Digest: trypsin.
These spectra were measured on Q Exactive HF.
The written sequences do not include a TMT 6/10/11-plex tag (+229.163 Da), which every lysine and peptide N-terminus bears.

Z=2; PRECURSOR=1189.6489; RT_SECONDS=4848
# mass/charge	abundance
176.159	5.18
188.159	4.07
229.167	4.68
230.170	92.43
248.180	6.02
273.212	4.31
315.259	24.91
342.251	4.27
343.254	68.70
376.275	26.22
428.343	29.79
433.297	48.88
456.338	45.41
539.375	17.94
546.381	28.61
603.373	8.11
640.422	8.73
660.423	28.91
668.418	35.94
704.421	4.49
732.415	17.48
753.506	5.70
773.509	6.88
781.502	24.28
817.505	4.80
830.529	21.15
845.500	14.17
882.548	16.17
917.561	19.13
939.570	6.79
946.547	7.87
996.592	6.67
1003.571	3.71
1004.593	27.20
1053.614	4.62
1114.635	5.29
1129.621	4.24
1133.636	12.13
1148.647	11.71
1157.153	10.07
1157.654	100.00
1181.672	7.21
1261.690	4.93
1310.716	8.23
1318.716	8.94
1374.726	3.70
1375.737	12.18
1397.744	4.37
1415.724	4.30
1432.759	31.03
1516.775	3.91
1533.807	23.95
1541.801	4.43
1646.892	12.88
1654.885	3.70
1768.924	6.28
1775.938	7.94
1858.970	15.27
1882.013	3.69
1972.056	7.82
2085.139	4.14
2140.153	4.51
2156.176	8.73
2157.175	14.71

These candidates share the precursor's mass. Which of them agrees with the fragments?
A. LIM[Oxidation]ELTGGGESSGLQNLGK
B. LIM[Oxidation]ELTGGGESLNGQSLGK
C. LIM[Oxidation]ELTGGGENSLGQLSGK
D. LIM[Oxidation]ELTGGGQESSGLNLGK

Option D.

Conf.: confident, 99%
Peak identities: cleaved tag (230.170), a1 (315.259), b1 (343.254), y1 (376.275), a2 (428.343), y2 (433.297), b2 (456.338), b3-CH4SO (539.375), y3 (546.381), b3 (603.373), y4 (660.423), b4-CH4SO (668.418), a4 (704.421), b4 (732.415), y5 (773.509), b5-CH4SO (781.502), a5 (817.505), y6 (830.529), b5 (845.500), b6-CH4SO (882.548), y7 (917.561), b7-CH4SO (939.570), b6 (946.547), b8-CH4SO (996.592), b7 (1003.571), y8 (1004.593), b9-CH4SO (1053.614), y9 (1133.636), prec-CH4SO++ (1157.654), b10-CH4SO (1181.672), y10 (1261.690), b11-CH4SO (1310.716), y11 (1318.716), y12 (1375.737), b12-CH4SO (1397.744), y13-NH3 (1415.724), y13 (1432.759), y14-NH3 (1516.775), y14 (1533.807), b14-CH4SO (1541.801), y15 (1646.892), b15-CH4SO (1654.885), b16-CH4SO (1768.924), y16 (1775.938), y17-CH4SO (1858.970), b17-CH4SO (1882.013), y18-CH4SO (1972.056)